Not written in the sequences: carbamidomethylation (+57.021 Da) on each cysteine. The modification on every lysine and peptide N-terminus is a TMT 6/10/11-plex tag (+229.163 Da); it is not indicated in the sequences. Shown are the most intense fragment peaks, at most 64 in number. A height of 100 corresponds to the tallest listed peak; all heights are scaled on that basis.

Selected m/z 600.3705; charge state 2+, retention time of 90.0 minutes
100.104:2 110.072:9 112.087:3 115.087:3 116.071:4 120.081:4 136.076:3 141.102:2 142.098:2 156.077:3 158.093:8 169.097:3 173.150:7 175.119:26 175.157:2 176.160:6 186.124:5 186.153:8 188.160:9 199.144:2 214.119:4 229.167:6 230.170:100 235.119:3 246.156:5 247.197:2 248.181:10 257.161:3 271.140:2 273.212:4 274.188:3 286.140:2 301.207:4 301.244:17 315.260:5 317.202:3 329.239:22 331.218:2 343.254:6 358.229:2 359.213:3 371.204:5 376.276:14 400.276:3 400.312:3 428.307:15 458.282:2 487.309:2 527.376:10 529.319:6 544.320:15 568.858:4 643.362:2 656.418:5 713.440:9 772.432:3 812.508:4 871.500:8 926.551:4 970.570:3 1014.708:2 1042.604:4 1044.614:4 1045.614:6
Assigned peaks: y1 +R 175.119 | y2 +V 274.188 | y5 +GVN 544.320 | y7 +VE 772.432 | y8 +V 871.500 | b1 +V 329.239 | b2 +V 428.307 | b3 +V 527.376 | b4 +E 656.418 | b5 +G 713.440 | b6 +V 812.508 | b7 +N 926.551 | y1-17 158.093 | y2-17 257.161 | y3-17 371.204 | a1 301.244 | a2 400.312 | int GVN 271.140 | int VEG 286.140 | Imm-R-17 112.087 | tag ion 230.170
Candidate: VVVEGVNVR
Confidence: 99%
Modifications: only the fixed ones
Mass error: +2.3 ppm
Intensity explained: 59%
Cleavages seen: 8 of 8
Neutral mass: 1198.726 Da

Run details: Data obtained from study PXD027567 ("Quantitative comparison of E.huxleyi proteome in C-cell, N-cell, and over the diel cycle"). The sample was taken from Emiliania huxleyi. Protease used: trypsin. Instrument and fragmentation method: Q Exactive HF, HCD.